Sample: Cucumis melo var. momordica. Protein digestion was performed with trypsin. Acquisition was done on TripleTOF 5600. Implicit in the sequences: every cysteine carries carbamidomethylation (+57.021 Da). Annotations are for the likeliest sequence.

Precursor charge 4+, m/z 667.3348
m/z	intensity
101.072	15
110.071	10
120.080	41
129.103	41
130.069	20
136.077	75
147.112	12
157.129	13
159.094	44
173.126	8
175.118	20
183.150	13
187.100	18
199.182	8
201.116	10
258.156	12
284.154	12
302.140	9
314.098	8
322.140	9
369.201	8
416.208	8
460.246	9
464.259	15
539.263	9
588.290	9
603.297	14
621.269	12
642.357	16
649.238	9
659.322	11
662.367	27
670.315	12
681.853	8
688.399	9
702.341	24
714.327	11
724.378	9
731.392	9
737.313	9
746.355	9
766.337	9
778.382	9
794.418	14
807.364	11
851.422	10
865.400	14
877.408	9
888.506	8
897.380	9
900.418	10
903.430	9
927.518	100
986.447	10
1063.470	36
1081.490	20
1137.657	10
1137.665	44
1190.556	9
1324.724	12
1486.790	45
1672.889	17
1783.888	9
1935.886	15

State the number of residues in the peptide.
It contains 24 residues.

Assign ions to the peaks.
175.118  y1
603.297  y5
731.392  y6
927.518  y8
464.259  y8 2+
1137.665  y10
662.367  y12 2+
1486.790  y13
1672.889  y15
1190.556  y21 2+
416.208  b4
588.290  b6
702.341  b7
865.400  b8
1081.490  b10
1935.886  b18
1783.888  y16-H2O
1063.470  b10-H2O
136.077  imm(Y)

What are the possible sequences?
AKSEATNYESVYGEPIPVKELADR
How sure: 99%

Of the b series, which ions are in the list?
b4, b6, b7, b8, b10 and b18.